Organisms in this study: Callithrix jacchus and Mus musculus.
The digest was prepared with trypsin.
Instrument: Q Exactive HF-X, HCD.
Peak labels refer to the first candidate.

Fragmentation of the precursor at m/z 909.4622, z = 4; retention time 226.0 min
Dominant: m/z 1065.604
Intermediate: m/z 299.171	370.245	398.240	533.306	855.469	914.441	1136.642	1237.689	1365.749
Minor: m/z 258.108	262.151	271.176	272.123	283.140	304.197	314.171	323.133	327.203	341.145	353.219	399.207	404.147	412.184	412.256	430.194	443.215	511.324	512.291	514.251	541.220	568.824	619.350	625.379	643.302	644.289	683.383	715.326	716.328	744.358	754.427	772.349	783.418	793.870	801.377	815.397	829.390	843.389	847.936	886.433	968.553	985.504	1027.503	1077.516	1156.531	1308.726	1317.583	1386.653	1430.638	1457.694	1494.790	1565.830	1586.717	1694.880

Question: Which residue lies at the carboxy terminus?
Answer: Arginine, R.

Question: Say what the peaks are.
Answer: 262.15: y2; 399.21: y3; 512.29: y4; 625.38: y5; 754.43: y6; 855.47: y7; 968.55: y8; 1065.60: y9; 533.31: y9++; 1136.64: y10; 568.82: y10++; 1237.69: y11; 619.35: y11++; 1308.73: y12; 1365.75: y13; 683.38: y13++; 1494.79: y14; 1565.83: y15; 783.42: y15++; 1694.88: y16; 847.94: y16++; 299.17: b4; 398.24: b5; 511.32: b6; 801.38: b8; 985.50: b10; 914.44: b18++; 271.18: a4; 370.25: a5; 258.11: internal-AEG; 272.12: internal-EAA; 314.17: internal-ELA; 404.15: internal-LC[Carboxymethyl]E; 443.22: internal-EAIE

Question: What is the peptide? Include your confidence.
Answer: VAAGVLC[Carboxymethyl]ELAQDKEAAEAIEAEGATAPLTELLHSR (prob. 99%)

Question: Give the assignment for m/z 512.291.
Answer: m/z: 512.291 | Ion: y4 | Description: the last 4 residues (LHSR), charge 1+

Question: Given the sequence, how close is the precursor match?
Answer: The m/z should be 909.4622 in theory, so the error is 0.0 ppm.

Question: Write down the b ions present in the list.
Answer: b4, b5, b6, b8, b10 and b18.